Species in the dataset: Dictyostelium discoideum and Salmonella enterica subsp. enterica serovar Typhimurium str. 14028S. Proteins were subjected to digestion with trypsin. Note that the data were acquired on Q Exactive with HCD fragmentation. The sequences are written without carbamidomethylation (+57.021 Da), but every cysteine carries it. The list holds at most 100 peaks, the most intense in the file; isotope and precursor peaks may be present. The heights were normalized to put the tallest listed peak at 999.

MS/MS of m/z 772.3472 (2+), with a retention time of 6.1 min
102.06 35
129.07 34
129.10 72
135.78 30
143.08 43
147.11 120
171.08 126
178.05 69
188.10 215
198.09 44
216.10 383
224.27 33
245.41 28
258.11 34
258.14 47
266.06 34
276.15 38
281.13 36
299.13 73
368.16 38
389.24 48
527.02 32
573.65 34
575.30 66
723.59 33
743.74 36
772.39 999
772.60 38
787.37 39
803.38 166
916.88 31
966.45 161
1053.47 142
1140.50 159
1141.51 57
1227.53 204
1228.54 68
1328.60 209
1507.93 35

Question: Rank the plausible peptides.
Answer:
- NTTSSSYNNGEIEK | very high, 99%

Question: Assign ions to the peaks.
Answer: 102.06 E immonium, 129.10 y1-H2O+, 147.11 y1+, 188.10 a2+, 198.09 b2-H2O+, 216.10 b2+, 258.14 y2-H2O+, 276.15 y2+, 299.13 b3-H2O+, 389.24 y3+, 575.30 y5+, 803.38 y7+, 966.45 y8+, 1053.47 y9+, 1140.50 y10+, 1227.53 y11+, 1228.54 y11+ M+1, 1328.60 y12+